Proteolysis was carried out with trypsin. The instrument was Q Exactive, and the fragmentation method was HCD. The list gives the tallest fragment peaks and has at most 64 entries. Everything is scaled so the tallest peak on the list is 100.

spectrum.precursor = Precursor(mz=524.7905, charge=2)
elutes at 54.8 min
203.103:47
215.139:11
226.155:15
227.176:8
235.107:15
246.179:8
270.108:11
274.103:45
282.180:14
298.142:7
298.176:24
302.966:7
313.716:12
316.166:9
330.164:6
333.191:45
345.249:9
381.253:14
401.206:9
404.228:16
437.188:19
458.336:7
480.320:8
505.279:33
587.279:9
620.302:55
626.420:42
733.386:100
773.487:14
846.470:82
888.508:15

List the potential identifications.
#1 TTLLDTAWK | 99%

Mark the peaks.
[(203.10, "b2"), (215.14, "TL internal"), (227.18, "LL internal"), (298.18, "b3-H2O"), (316.17, "y2-NH3"), (330.16, "LDT internal"), (333.19, "y2"), (404.23, "y3"), (505.28, "y4"), (620.30, "y5"), (733.39, "y6"), (846.47, "y7")]

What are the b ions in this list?
b2.

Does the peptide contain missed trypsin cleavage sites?
Zero.

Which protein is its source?
Glycogen debranching enzyme (AGL, P35573), residues 1016 to 1024.